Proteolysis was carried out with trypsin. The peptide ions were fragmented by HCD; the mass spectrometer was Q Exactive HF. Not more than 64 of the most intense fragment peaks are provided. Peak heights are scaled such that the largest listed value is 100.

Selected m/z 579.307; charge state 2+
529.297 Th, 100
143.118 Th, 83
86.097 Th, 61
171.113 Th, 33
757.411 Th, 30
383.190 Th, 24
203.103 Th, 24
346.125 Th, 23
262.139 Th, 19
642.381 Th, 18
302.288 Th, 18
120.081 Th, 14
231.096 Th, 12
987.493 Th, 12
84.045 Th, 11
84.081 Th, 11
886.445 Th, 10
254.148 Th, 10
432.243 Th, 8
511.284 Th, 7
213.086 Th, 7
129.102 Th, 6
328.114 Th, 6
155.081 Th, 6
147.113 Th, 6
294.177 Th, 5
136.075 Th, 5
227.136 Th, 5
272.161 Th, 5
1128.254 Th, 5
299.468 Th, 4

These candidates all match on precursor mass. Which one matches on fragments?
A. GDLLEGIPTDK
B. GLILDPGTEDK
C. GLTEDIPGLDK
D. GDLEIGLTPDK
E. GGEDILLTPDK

C fits best. Matched b and y fragment ions: 2 for A, 4 for B, 10 for C, 2 for D and 2 for E.

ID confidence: near certain, 99%
Peak labels: immonium E-H2O (84.05), immonium K-NH3 (84.08), immonium L/I (86.10), y1-H2O (129.10), a2 (143.12), y1 (147.11), PG internal (155.08), b2 (171.11), TE-CO internal (203.10), TE-H2O internal (213.09), TE internal (231.10), b3-H2O (254.15), y2 (262.14), b3 (272.16), TED-H2O internal (328.11), TED internal (346.13), b4-H2O (383.19), y4 (432.24), y5-H2O (511.28), y5 (529.30), y6 (642.38), y7 (757.41), y8 (886.45), y9 (987.49)